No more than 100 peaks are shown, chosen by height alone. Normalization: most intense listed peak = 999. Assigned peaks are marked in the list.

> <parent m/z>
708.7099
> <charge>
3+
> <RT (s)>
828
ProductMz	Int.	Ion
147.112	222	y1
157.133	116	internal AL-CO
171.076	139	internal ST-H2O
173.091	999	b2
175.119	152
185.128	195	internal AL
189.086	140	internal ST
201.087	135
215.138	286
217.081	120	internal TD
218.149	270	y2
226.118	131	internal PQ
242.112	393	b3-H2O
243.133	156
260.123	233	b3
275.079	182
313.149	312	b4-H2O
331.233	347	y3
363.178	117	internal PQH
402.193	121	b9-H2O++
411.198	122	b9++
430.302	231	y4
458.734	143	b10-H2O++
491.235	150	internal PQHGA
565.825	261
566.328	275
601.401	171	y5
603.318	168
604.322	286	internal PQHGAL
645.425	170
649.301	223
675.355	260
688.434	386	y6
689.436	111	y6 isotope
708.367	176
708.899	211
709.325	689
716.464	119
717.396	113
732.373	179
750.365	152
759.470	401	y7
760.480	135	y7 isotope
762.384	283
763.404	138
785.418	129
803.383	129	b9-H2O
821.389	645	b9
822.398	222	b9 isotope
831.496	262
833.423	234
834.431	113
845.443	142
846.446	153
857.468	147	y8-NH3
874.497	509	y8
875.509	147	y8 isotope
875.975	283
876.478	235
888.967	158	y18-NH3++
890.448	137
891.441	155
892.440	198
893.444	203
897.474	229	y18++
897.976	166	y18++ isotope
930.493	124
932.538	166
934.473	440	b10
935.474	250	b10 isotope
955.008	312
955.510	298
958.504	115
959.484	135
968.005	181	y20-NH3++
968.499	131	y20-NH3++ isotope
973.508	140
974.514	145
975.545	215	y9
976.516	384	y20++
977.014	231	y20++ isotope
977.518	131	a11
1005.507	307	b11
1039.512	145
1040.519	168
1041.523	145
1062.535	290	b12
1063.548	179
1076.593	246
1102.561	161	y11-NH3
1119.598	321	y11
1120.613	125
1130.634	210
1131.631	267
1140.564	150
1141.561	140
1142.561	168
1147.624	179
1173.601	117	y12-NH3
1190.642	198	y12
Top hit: TASAPQHGALAGSTDASK[Carbamyl]VLAK (90%)
Modified residues: carbamylation on K18
Calculated monoisotopic mass: 2123.0971 Da
Precursor error: +5.1 ppm
Explained intensity: 54%
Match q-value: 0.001
Observed mass: 2123.108 Da
Order not shown by the fragments: T1-A2, P5-A9

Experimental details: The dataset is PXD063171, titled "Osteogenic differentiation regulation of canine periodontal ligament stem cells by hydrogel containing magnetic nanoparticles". Derived from Canis lupus lupus. Recorded for this sample: material: periodontal ligament stem cells. The proteins underwent trypsin digestion. Acquisition was done on Q Exactive.